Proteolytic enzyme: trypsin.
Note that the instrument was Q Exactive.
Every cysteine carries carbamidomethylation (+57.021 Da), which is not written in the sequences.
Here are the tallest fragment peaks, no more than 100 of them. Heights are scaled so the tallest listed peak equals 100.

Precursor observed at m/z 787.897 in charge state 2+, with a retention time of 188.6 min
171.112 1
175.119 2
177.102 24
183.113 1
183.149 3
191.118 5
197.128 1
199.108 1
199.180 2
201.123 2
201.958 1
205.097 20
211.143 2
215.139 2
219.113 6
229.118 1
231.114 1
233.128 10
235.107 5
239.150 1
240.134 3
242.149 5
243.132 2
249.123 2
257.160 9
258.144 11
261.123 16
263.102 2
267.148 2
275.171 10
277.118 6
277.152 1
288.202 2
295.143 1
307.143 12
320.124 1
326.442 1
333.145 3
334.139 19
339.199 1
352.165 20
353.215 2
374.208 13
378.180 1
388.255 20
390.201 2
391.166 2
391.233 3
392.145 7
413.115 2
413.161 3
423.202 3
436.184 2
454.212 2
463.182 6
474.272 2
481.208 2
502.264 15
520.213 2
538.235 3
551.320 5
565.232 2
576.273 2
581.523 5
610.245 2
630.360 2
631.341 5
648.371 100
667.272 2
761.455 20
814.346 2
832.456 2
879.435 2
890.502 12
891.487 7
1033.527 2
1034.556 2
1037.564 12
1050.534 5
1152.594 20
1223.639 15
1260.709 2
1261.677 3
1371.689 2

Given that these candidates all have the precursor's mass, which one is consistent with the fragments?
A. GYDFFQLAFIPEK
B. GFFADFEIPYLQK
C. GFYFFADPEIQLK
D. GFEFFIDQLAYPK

Option B. Tally of matched b and y ions: 0 for A, 14 for B, 2 for C and 4 for D.

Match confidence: 0.99
Ion assignments:
- 177.10: a2
- 183.15: int IP-CO
- 191.12: int FA-CO
- 205.10: b2
- 211.14: int IP
- 215.14: int EI-CO
- 219.11: int FA
- 233.13: int PY-CO
- 235.11: int DF-CO
- 242.15: int LQ
- 243.13: int EI
- 249.12: int FE-CO
- 257.16: y2-H2O
- 258.14: y2-NH3
- 261.12: int PY
- 263.10: int DF
- 267.15: int FF-CO
- 275.17: y2
- 277.12: int FE
- 295.14: int FF
- 334.14: int FAD
- 352.17: b3
- 374.21: int IPY
- 388.26: y3
- 390.20: int FEI
- 392.15: int DFE
- 423.20: b4
- 463.18: int ADFE
- 481.21: int FFAD
- 502.26: int PYLQ
- 520.21: b5-H2O
- 538.24: b5
- 551.32: y4
- 631.34: y5-NH3
- 648.37: y5
- 761.46: y6
- 814.35: b7
- 890.50: y7
- 1037.56: y8
- 1152.59: y9
- 1223.64: y10